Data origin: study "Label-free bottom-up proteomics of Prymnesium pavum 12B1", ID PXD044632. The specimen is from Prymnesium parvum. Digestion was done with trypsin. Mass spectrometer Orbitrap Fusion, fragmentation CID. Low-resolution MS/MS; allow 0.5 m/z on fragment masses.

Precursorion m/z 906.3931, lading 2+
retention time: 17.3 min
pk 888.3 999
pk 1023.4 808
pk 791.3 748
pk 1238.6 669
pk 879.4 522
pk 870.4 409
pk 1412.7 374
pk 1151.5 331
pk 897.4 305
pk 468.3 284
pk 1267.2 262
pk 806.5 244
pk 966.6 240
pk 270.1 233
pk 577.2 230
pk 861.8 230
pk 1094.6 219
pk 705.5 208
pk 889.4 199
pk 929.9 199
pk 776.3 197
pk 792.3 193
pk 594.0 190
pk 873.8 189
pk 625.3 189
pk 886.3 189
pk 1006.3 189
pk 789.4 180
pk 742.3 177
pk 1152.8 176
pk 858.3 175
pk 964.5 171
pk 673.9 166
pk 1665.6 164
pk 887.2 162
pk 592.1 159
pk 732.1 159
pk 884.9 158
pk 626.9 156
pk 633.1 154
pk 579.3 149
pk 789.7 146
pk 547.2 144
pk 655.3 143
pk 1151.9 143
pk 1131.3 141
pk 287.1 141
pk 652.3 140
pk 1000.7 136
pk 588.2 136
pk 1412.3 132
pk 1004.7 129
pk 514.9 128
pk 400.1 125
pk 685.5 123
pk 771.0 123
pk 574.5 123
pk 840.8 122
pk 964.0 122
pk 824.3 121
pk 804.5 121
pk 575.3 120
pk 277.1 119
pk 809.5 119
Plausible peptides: {"AQEASSSGAGSSSASDGVEK": "99%"}
PTMs: none
Elemental formula: C69H114N22O35
Calculated monoisotopic mass: 1810.7817 Da
Backbone bonds with an ion: 10 of 19
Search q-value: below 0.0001
Organism: Prymnesium parvum
Observed mass: 1810.772 Da
Explained peaks: 400.1 [b4], 547.2 [y5], 705.5 [y7], 742.3 [y17++], 789.4 [b9], 879.4 [y9], 897.4 [precursor-H2O++], 966.6 [y10], 1023.4 [y11], 1094.6 [y12], 1151.5 [y13], 1238.6 [y14], 1412.7 [y16]